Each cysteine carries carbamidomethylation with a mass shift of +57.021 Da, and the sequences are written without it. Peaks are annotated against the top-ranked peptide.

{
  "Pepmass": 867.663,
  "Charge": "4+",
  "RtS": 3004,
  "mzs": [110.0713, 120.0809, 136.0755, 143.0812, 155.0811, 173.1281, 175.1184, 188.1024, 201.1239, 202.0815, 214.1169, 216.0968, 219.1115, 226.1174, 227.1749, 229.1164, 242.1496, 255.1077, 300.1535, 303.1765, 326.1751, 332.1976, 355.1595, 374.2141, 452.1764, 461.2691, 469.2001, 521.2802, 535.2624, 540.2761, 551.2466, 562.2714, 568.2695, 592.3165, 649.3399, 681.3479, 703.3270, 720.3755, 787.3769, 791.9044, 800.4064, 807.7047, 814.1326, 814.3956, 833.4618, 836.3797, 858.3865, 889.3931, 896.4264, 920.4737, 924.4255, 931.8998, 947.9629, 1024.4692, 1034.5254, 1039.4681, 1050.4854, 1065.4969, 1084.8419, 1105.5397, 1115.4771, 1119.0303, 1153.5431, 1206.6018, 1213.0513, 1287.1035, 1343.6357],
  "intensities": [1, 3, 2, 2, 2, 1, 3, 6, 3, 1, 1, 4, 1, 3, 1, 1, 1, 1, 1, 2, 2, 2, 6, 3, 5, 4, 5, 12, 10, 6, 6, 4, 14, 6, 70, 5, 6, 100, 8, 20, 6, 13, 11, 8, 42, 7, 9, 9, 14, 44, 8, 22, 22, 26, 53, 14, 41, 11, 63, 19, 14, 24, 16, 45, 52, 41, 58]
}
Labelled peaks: 175.1184 [y1], 303.1765 [y3], 374.2141 [y4], 521.2802 [y5], 592.3165 [y6], 649.3399 [y7], 720.3755 [y8], 833.4618 [y9], 1034.5254 [y11], 1206.6018 [y13], 1050.4854 [y21(2+)], 1119.0303 [y22(2+)], 1213.0513 [y24(2+)], 1084.8419 [y32(3+)], 216.0968 [b2], 1039.4681 [b19(2+)], 188.1024 [a2], 155.0811 [PG internal], 173.1281 [SL-CO internal], 201.1239 [SL internal], 202.0815 [NS internal], 214.1169 [NV internal], 219.1115 [AF internal], 226.1174 [PGA internal], 242.1496 [GLA internal], 355.1595 [PGAE internal], 469.2001 [PGAEN internal], 568.2695 [PGAENV internal], 110.0713 [Imm-H], 120.0809 [Imm-F]
Candidate: NTPGAENVIFSTHCQNDLGLATANSLAGAFAGAR, carrying a sodium ion in place of a proton (+21.982 Da) at an undetermined site (uncertain, 40%)
Measured neutral mass: 3466.623 Da

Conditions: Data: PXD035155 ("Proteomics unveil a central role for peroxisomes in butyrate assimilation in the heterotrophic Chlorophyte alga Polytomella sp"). The sample material stems from Polytomella sp. SAG 198.80. Recorded for this sample: strain: SAG 198.80; material: cells; medium: HBP medium with butyrate (1 gC/L); time: exponential growth phase. The digesting enzyme was trypsin. MS instrument: Q Exactive HF.